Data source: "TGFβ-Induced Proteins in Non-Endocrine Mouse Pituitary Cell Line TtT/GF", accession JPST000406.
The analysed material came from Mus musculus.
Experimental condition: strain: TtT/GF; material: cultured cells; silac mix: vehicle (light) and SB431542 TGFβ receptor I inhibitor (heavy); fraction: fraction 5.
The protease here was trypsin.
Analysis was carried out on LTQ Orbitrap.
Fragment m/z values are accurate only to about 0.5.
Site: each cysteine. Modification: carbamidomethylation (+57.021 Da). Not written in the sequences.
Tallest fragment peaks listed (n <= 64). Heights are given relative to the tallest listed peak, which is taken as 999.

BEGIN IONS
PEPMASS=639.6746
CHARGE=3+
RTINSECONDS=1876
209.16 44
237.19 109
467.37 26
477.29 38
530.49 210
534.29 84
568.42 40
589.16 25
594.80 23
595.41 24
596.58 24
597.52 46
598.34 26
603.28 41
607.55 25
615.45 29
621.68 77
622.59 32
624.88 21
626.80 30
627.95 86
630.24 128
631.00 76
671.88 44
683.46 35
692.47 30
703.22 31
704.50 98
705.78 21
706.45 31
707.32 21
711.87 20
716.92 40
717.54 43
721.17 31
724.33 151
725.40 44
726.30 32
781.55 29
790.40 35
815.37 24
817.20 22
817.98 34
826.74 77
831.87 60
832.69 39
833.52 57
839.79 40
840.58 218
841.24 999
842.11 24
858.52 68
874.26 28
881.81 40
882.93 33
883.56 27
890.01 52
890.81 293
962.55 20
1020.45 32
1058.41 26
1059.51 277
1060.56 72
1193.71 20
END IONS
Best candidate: HVTEQEK(+6)PEEGLGPNIK(+6), 0.99
Mods: a heavy SILAC label on K7 and a heavy SILAC label on K17
Calculated mass: 1916.0042 Da
Precursor error: -1.2 ppm
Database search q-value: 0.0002
Organism: Mus musculus
Annotation: 841.24 [y15 2+]; 890.81 [y16 2+]; 1059.51 [y10]; 530.49 [y10 2+]; 724.33 [b6]; 237.19 [b2]; 704.50 [y7]; 534.29 [y5]; 1060.56 [y10 isotope]; 858.52 [b7]; 833.52 [y8]; 597.52 [y11 2+]; 209.16 [a2]; 725.40 [b6 isotope]; 477.29 [y4]; 692.47 [b12 2+]; 467.37 [b4]; 595.41 [b5]; 962.55 [y9]; 1193.71 [y11]